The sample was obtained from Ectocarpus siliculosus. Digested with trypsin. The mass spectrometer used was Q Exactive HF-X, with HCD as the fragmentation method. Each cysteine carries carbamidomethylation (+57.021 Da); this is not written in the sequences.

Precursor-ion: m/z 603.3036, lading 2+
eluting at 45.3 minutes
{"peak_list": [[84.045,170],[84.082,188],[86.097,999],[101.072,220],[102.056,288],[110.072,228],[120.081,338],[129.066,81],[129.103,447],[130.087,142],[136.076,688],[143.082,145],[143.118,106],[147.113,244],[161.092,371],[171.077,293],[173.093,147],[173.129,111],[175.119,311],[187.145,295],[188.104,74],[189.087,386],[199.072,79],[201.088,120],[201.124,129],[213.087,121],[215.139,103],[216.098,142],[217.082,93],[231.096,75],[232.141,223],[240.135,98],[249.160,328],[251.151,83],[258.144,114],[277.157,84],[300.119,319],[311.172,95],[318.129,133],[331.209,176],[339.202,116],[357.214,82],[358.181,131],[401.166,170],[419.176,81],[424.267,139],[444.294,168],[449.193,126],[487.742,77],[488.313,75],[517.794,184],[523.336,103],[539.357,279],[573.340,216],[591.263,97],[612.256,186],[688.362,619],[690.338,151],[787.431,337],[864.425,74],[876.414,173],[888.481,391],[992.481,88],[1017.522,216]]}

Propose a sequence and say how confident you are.
TSETVDEIVGR
Estimated probability: 99%
Other possibilities: -

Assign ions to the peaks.
imm E-H2O at 84.05 | imm L/I at 86.10 | imm E at 102.06 | a(2) at 161.09 | b(2)-H2O at 171.08 | TV-CO internal at 173.13 | y(1) at 175.12 | b(2) at 189.09 | SE-H2O internal at 199.07 | TV internal at 201.12 | ET-H2O internal at 213.09 | SE internal at 217.08 | ET internal at 231.10 | y(2) at 232.14 | b(3)-H2O at 300.12 | b(3) at 318.13 | y(3) at 331.21 | b(4)-H2O at 401.17 | b(4) at 419.18 | y(4) at 444.29 | y(5) at 573.34 | y(6) at 688.36 | y(7) at 787.43 | y(8) at 888.48 | y(9) at 1017.52

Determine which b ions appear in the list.
b2, b3 and b4.